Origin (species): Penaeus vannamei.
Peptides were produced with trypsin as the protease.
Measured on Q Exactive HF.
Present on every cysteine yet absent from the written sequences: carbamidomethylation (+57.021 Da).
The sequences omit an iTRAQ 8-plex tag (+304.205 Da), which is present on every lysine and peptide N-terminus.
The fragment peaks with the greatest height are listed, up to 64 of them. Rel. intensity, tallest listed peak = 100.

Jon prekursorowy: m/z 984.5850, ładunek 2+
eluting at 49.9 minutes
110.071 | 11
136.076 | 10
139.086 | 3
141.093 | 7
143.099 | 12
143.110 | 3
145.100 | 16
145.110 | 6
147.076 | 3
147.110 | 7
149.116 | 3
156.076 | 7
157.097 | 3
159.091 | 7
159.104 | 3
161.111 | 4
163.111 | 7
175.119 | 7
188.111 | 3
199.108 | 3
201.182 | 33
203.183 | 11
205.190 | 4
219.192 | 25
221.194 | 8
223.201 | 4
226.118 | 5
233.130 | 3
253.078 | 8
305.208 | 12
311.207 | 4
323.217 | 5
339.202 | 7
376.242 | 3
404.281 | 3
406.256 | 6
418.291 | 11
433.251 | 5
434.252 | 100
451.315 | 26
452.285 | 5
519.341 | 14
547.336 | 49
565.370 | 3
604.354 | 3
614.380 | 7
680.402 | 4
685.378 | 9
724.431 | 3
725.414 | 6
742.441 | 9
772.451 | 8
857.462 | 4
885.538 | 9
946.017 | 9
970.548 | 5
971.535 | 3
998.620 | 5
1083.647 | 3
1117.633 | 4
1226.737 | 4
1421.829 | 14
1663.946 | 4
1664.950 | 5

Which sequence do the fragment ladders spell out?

With m/z 984.5850 and charge 2+, the precursor has a neutral mass of 1967.155 Da.

With water plus a proton (19.018) as the starting point, the y ladder from the C-terminus reads:
y1 451.315: +432.297 = K(+304.21)
y2 614.380: +163.065 = Y
y3 742.441: +128.061 = Q
y4 857.462: +115.021 = D
y5 970.548: +113.086 = L/I
y6 1083.647: +113.099 = L/I
y(n) 1421.829: +338.182 = a gap that this step does not resolve
Intact peptide (MH+) less the final y ion: 546.33 = perhaps E + L/I, after taking off the terminal +304.21 (order unknown)

b ions, from the N-terminus, starting at a proton (1.007):
b1 434.252: +433.245 = E with the terminal +304.21
b2 547.336: +113.084 = L/I
b(n) 772.451: +225.115 = perhaps P + Q (order unknown)
b(n) 885.538: +113.087 = L/I
b(n) 998.620: +113.082 = L/I
b(n) 1226.737: +228.117 = perhaps D + L/I, or E + V (order unknown)
From the final b ion to the whole peptide (MH+ minus water): 723.42 = a gap that this step does not resolve

What the steps support is EL[gap 225.115]LLLDQYK; they leave the rest open. Leu and Ile weigh the same, so both are written L.

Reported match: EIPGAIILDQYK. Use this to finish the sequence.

- PGA: calculated 225.111, observed 225.115
Whole peptide: calculated 1967.155 Da, measured 1967.155.

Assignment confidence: 0.99
Annotation: immonium Y (136.076), internal-PGA (226.118), internal-IPGA (339.202), a1 (406.256), b1 (434.252), y1 (451.315), internal-PGAII (452.285), a2 (519.341), b2 (547.336), internal-PGAIIL (565.370), y2 (614.380), y3-H2O (724.431), y3-NH3 (725.414), y3 (742.441), b5 (772.451), y4 (857.462), b6 (885.538), y5 (970.548), b7 (998.620), y6 (1083.647), b9 (1226.737), y10 (1421.829)